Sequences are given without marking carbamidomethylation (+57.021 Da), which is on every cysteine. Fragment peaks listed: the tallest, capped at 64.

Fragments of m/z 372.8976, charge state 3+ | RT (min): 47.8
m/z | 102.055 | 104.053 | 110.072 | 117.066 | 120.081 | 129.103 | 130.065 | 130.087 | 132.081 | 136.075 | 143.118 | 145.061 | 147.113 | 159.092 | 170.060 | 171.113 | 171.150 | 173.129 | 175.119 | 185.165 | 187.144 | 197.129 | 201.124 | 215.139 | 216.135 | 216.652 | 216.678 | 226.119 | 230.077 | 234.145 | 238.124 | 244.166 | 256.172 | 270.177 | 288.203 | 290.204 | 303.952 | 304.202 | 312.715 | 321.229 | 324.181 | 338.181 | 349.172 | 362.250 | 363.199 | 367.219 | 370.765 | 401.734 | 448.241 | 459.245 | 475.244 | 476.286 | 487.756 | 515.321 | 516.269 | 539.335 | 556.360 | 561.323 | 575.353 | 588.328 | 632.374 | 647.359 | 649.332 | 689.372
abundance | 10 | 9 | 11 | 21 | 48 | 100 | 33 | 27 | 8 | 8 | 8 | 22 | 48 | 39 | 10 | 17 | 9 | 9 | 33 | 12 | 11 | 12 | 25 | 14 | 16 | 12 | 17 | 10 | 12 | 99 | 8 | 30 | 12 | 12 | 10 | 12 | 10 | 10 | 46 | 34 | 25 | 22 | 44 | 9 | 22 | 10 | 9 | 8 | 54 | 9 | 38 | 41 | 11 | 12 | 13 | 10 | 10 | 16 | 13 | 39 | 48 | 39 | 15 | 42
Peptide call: KKIWLVDSK
Certainty: 0.99
Modifications: none | Chemical formula: C53H89N13O13 | Precursor mass error: +0.6 ppm | Explained intensity: 33% | Bond coverage: 6 of 8 | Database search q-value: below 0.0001 | Protein match: NADP-dependent malic enzyme (Me1, P06801) | Position in protein: 329-337 | Neutral mass: 1115.671 Da
Interpreted peaks: b2^2+ 129.103 | y1-17 130.087 | y1 147.113 | W immonium 159.092 | y2-18 216.135 | y2 234.145 | y3 349.172 | p-17^3+ 367.219 | y4 448.241 | b4-17 539.335 | b4 556.360 | y5 561.323

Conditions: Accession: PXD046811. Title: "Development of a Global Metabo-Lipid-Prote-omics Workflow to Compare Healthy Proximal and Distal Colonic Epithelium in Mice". Sampled organism(s): Mus musculus. Sample details: genotype: wild type; health: healthy. Proteolytic enzyme: trypsin. Run on Q Exactive HF-X, fragmented with HCD.